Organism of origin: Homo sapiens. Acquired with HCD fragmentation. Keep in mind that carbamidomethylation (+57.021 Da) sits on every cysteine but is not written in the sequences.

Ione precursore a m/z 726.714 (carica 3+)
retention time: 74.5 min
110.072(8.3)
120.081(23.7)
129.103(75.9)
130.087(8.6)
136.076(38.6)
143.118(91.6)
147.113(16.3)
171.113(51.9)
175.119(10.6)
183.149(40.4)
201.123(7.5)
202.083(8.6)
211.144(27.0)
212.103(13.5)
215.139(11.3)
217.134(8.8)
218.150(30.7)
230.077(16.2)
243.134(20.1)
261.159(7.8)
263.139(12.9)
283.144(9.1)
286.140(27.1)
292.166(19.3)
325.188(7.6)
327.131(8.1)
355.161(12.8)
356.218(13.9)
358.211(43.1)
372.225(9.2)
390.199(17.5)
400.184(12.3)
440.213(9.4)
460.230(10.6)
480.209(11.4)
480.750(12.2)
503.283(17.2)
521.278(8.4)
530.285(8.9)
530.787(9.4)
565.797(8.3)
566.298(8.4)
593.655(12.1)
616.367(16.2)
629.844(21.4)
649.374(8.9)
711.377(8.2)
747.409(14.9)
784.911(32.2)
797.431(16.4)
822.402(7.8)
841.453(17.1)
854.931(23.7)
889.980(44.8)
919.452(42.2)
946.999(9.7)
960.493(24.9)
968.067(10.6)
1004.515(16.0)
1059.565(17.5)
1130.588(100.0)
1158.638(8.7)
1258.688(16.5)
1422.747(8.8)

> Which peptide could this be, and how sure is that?
AVDNPIFYKPNTAMLLGDAK, 99%

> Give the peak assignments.
147.113: y1, 218.150: y2, 390.199: y4, 503.283: y5, 616.367: y6, 747.409: y7, 1130.588: y11, 565.797: y11^2, 1258.688: y12, 629.844: y12^2, 711.377: y13^2, 784.911: y14^2, 841.453: y15^2, 889.980: y16^2, 946.999: y17^2, 1004.515: y18^2, 171.113: b2, 286.140: b3, 400.184: b4, 129.103: y1-H2O, 130.087: y1-NH3, 201.123: y2-NH3, 480.209: b5-NH3, 143.118: a2, 183.149: internal PI-CO, 202.083: internal DN-CO, 211.144: internal PI, 212.103: internal NP, 230.077: internal DN, 261.159: internal IF, 292.166: internal YK, 325.188: internal NPI, 327.131: internal DNP, 358.211: internal PIF, 440.213: internal DNPI, 521.278: internal PIFY, 649.374: internal PIFYK, 120.081: imm. F, 136.076: imm. Y, 566.298: y11^2 13C